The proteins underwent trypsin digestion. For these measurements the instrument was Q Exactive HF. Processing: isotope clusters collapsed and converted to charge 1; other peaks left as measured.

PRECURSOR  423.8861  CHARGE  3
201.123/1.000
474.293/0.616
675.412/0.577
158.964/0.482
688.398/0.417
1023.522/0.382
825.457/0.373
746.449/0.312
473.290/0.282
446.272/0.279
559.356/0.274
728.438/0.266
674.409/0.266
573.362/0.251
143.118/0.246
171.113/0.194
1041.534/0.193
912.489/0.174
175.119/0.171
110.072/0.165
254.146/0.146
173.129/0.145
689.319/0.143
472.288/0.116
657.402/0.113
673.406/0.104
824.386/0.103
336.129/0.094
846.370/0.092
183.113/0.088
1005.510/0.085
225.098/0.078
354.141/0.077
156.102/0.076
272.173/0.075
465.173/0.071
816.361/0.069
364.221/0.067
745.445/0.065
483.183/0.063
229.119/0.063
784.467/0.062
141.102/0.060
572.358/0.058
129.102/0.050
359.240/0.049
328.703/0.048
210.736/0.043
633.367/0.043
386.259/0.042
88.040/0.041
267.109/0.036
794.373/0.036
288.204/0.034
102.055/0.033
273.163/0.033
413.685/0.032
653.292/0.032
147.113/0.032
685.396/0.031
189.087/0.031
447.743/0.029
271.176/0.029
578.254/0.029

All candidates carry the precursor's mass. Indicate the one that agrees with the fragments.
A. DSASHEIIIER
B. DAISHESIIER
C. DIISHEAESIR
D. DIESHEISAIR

Option D: DIESHEISAIR. b and y ions that find a matching peak: 1 for A, 2 for B, 4 for C and 11 for D.

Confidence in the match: 99%
Ion assignments: 88.040 = a1, 102.055 = imm. E, 110.072 = imm. H, 175.119 = y1, 201.123 = a2, 229.119 = b2, 271.176 = y2-NH3, 288.204 = y2, 336.129 = internal-ESH-H2O, 354.141 = internal-ESH, 359.240 = y3, 446.272 = y4, 447.743 = y8-H2O²⁺, 483.183 = internal-ESHE, 559.356 = y5, 688.398 = y6, 824.386 = b7, 825.457 = y7, 912.489 = y8, 1023.522 = y9-H2O, 1041.534 = y9